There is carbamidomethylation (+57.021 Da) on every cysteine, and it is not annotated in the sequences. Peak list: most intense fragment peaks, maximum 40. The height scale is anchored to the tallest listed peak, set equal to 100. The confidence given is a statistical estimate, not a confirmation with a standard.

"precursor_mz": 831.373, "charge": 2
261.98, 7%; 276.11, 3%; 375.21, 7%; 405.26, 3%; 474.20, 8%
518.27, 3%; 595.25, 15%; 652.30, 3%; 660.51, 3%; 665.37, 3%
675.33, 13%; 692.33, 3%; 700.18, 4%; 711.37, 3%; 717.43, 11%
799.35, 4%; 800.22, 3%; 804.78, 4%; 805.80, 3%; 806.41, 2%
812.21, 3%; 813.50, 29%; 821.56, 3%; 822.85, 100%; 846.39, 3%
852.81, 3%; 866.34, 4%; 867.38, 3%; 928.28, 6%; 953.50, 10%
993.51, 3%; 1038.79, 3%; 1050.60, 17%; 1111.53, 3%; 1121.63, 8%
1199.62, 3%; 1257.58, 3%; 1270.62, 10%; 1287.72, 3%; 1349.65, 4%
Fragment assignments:
276.11,y2
405.26,y3
518.27,y4
665.37,y5
953.50,y8
1111.53,y10
1257.58,b12
692.33,b7-NH3
866.34,b9-NH3
822.85,parent-H2O^2
Rank 1: DFNSSGTSSNFLETR - 99%
Mods: none | Chemical formula: C69H104N20O28 | Explained intensity: 41% | Backbone bonds with an ion: 6 of 14 | Protein match: PEP-CTERM system associated protein (dsmv_0782, S7TFR9) | Species: Desulfococcus multivorans

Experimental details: The sample material stems from Desulfococcus multivorans DSM 2059. Cell pellets lysed in urea/thiourea buffer, reduced (DTT), alkylated (iodoacetamide), trypsin in-solution digest; nanoLC trap-column with 25 cm C18, 240-min gradient; captive spray ESI, amaZon speed ETD ion trap, positive mode, top-20 MS/MS. Peptides were produced with trypsin as the protease. The instrument used was Bruker Daltonics amaZon series. Fragment masses are of low resolution, good to about 0.5 m/z.